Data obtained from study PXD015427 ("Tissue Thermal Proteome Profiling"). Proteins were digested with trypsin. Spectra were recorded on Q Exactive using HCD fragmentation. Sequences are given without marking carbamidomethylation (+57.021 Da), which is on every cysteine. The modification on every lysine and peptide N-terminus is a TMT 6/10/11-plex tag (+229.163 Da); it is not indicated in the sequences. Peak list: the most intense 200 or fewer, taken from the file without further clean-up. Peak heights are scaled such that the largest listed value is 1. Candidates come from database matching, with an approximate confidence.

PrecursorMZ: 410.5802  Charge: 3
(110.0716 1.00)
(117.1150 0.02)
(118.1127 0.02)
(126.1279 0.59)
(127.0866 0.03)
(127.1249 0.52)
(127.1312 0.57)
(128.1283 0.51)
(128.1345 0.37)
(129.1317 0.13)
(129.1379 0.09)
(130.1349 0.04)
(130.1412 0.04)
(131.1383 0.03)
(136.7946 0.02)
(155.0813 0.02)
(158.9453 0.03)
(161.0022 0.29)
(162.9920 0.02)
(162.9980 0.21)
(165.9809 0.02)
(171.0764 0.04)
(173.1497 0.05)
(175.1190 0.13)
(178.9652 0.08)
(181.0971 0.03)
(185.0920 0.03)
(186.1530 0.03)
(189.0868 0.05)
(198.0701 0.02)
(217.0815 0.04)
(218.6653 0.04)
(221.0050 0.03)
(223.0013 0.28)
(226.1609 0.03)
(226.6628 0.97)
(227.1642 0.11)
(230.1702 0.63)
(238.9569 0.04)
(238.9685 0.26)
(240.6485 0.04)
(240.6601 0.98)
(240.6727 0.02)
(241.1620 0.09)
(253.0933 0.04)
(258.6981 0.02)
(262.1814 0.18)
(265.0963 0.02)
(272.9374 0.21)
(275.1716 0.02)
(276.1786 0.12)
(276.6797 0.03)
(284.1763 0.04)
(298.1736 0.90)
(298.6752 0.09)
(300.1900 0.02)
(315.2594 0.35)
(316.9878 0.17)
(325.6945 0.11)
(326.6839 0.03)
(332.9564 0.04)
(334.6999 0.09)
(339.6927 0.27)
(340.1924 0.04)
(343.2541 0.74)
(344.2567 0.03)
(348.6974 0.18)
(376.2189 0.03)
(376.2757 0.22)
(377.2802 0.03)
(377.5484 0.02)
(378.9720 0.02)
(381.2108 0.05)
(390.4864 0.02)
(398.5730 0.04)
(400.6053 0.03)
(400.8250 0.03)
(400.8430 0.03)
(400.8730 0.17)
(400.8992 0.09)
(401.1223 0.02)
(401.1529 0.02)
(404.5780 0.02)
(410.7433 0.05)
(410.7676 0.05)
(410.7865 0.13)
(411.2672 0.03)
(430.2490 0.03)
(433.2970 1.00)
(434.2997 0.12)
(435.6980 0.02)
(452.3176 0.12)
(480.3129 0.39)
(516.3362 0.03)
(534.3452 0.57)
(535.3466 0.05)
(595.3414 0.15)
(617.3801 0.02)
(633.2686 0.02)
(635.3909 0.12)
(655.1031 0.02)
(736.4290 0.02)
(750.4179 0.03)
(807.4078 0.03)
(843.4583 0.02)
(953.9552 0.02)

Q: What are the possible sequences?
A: IHDTTGK
How sure: high, 99%

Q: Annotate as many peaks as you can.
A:
110.0716	immonium H
433.2970	y2
240.6601	b2++
298.1736	b3++
343.2541	b1
230.1702	whole tag
126.1279	reporter ion
127.1312	reporter ion
534.3452	y3
127.1249	reporter ion
128.1283	reporter ion
480.3129	b2
128.1345	reporter ion
315.2594	a1
339.6927	b4-H2O++
376.2757	y1
348.6974	b4++
595.3414	b3
129.1317	reporter ion
434.2997	y2 M+1
635.3909	y4
452.3176	a2
241.1620	b2++ M+1
298.6752	b3++ M+1
129.1379	reporter ion
189.0868	int(DT-CO)
535.3466	y3 M+1
253.0933	int(HD)
340.1924	b4-H2O++ M+1
130.1349	reporter ion
217.0815	int(DT)
130.1412	reporter ion
750.4179	y5
131.1383	reporter ion
344.2567	b1 M+1
516.3362	y3-H2O
377.2802	y1 M+1
617.3801	y4-H2O
404.5780	parent-H2O+++

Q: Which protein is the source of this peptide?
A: Fibrinogen gamma chain (Fgg, P02680), residues 171 to 177.

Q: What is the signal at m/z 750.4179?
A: What appears at m/z 750.4179 is y5, namely the last 5 residues (DTTGK), charge 1+.